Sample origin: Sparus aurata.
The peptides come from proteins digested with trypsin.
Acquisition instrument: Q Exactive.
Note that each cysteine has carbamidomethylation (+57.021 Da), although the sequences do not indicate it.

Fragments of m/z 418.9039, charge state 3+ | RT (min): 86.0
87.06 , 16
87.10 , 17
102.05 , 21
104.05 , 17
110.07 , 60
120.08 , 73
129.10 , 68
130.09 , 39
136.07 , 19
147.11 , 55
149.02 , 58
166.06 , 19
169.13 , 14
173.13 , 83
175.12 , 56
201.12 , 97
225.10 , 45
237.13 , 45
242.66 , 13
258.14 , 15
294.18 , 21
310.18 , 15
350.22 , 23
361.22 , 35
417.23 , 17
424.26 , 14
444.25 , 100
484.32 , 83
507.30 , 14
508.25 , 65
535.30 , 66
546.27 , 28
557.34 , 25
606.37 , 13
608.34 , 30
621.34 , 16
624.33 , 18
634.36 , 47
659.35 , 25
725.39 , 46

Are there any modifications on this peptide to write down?
Yes. Reportable: oxidation on M8.

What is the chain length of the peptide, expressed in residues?
11 amino acid residues.

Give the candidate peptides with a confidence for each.
VHIGQVIM(ox)SVR
Chance of being right: 99%
Alternatives: none in contention

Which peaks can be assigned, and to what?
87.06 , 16 unassigned
87.10 , 17 unassigned
102.05 , 21 unassigned
104.05 , 17 M immonium
110.07 , 60 H immonium
120.08 , 73 unassigned
129.10 , 68 unassigned
130.09 , 39 unassigned
136.07 , 19 unassigned
147.11 , 55 unassigned
149.02 , 58 unassigned
166.06 , 19 unassigned
169.13 , 14 unassigned
173.13 , 83 unassigned
175.12 , 56 y1
201.12 , 97 unassigned
225.10 , 45 unassigned
237.13 , 45 b2
242.66 , 13 unassigned
258.14 , 15 unassigned
294.18 , 21 unassigned
310.18 , 15 unassigned
350.22 , 23 b3
361.22 , 35 y3
417.23 , 17 unassigned
424.26 , 14 unassigned
444.25 , 100 y4-CH4SO
484.32 , 83 unassigned
507.30 , 14 a5
508.25 , 65 y4
535.30 , 66 b5
546.27 , 28 unassigned
557.34 , 25 y5-CH4SO
606.37 , 13 a6
608.34 , 30 unassigned
621.34 , 16 y5
624.33 , 18 unassigned
634.36 , 47 b6
659.35 , 25 unassigned
725.39 , 46 unassigned

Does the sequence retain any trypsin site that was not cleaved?
None present.

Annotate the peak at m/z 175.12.
The peak at m/z 175.12 belongs to y1, i.e. the last residue (R), charge 1+.

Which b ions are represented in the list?
b2, b3, b5 and b6.

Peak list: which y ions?
y1, y3, y4 and y5.